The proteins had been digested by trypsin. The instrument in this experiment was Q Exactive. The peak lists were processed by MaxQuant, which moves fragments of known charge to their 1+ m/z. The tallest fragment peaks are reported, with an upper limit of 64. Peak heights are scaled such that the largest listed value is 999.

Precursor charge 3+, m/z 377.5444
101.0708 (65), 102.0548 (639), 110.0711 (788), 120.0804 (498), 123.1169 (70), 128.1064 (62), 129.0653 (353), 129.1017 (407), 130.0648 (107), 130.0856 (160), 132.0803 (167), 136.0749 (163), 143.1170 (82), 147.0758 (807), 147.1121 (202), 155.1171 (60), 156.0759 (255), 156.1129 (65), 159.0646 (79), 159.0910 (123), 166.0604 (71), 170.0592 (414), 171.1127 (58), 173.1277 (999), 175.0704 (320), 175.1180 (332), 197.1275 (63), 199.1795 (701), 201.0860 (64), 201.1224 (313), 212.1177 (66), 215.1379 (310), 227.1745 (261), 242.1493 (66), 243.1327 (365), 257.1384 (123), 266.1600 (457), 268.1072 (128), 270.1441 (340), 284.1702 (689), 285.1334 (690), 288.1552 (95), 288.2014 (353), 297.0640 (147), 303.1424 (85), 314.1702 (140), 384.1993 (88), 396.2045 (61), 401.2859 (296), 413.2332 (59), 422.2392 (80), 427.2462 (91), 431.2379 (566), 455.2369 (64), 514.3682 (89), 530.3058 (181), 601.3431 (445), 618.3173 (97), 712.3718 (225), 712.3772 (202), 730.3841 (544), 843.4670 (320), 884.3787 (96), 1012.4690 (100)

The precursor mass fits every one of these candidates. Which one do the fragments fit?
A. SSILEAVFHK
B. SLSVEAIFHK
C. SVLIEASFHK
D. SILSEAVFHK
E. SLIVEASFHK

The answer is A.

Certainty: 99%
Fragment matches: 102.0548 -> imm. E; 110.0711 -> imm. H; 120.0804 -> imm. F; 129.1017 -> y1-H2O+; 130.0856 -> y1-NH3+; 147.0758 -> a2+; 147.1121 -> y1+; 175.0704 -> b2+; 266.1600 -> y2-H2O+; 270.1441 -> b3-H2O+; 284.1702 -> y2+; 288.1552 -> b3+; 314.1702 -> int. LEA; 384.1993 -> int. VFH; 413.2332 -> y7-H2O++; 422.2392 -> y7++; 431.2379 -> y3+; 455.2369 -> int. AVFH; 530.3058 -> y4+; 601.3431 -> y5+; 712.3772 -> y6-H2O+; 730.3841 -> y6+; 843.4670 -> y7+